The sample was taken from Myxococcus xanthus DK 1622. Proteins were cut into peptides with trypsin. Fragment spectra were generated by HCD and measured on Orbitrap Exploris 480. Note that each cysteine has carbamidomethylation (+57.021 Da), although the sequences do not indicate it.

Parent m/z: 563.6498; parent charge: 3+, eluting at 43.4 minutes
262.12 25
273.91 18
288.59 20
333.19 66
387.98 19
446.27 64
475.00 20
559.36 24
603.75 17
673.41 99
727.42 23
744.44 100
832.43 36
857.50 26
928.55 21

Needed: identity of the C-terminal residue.
Residue: arginine (R).

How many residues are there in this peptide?
It has 16 residues.

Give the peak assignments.
y3 333.19, y4 446.27, y5 559.36, y6 673.41, y7 744.44, y9 928.55, b2 262.12, b8 832.43, y7-NH3 727.42

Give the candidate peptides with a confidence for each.
1) FNAESVLALANLLGTR (prob. 0.99)

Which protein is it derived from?
O-antigen biosynthesis protein RfbC (rfbC, Q50864), residues 266 to 281; the same sequence is also encoded elsewhere (other genes: 2).